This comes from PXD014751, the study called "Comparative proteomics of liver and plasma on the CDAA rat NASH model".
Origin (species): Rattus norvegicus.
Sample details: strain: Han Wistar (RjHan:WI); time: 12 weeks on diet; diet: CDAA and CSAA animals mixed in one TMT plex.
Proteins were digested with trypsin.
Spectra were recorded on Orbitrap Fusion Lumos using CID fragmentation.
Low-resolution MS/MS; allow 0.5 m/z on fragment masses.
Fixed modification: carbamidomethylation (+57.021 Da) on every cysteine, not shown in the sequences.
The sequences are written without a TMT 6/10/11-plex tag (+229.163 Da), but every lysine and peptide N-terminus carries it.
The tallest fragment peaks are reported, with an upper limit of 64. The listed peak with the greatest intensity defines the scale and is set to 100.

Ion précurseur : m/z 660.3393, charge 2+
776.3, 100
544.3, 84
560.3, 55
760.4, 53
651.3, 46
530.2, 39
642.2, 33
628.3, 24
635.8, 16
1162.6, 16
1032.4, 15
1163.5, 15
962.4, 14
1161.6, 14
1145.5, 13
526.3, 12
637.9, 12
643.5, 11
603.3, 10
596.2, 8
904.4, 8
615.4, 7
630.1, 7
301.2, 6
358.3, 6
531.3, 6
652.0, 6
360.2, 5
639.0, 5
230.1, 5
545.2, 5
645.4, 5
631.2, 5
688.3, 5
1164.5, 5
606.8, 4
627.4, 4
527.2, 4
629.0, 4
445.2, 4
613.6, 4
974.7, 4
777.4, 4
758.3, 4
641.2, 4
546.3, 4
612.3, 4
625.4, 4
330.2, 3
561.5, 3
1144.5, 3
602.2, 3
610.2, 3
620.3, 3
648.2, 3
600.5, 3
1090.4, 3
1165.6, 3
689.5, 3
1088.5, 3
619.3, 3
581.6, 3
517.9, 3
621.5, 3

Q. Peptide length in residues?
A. Length: 9 residues.

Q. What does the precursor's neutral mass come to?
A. That works out to 1318.664 Da: (m/z − 1.00728) × 2.

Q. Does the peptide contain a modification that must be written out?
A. No, none.

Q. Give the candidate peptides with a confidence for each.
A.
- QSDTDQQIR (prob. 99%)

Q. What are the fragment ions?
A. b1 (358.3), b2 (445.2), y4-H2O (526.3), y4 (544.3), y4 13C (545.2), b3 (560.3), b3 13C (561.5), y5-H2O (641.2), precursor-H2O++ (651.3), b5-H2O (758.3), y6 (760.4), b5 (776.3), b5 13C (777.4), b6 (904.4), y8 (962.4), b7 (1032.4), b8 (1145.5)

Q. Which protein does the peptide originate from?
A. Adaptor-related protein complex 1 associated regulatory protein (Ap1ar, F1M9P0), residues 403 to 411; it is shared, with other genes numbering 1.

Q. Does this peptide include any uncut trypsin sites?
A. None were missed.

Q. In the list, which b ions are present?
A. b1, b2, b3, b5, b6, b7 and b8.